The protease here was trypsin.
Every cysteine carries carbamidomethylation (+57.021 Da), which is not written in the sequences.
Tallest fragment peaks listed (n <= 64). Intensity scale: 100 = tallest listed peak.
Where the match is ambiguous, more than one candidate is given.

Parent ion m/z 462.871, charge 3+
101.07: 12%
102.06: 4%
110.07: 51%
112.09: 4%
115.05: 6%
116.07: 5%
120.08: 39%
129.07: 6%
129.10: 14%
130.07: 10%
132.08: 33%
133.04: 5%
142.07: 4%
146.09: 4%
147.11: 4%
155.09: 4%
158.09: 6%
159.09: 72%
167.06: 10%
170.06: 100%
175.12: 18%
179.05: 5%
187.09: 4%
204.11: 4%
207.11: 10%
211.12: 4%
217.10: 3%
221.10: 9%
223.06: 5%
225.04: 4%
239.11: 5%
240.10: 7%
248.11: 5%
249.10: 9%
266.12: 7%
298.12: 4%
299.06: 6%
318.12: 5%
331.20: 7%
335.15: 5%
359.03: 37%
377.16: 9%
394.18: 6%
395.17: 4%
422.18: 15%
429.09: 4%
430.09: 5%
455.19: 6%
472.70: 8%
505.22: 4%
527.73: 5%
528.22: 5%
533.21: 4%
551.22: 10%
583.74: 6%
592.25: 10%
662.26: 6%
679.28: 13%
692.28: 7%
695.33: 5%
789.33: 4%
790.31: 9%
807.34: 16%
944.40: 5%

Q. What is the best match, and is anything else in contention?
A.
* WQQHQQESCR (0.99)

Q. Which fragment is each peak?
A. 101.07 Imm-Q, 102.06 Imm-E, 110.07 Imm-H, 112.09 Imm-R-17, 133.04 Imm-C(cam), 158.09 y1-17, 159.09 Imm-W, 175.12 y1, 298.12 b2-17, 318.12 y2-17, 335.15 y2, 394.18 int QQH, 395.17 y6-18(2+), 422.18 y3, 472.70 y7(2+), 527.73 y8-18(2+), 528.22 y8-17(2+), 533.21 y4-18, 551.22 y4, 592.25 y9-17(2+), 662.26 y5-17, 679.28 y5, 789.33 y6-18, 790.31 y6-17, 807.34 y6, 944.40 y7

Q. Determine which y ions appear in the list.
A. y1, y2, y3, y4, y5, y6 and y7.

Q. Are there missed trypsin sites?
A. Count: 0.

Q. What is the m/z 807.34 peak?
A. At m/z 807.34: y6, corresponding to the last 6 residues (QQESCR), charge 1+.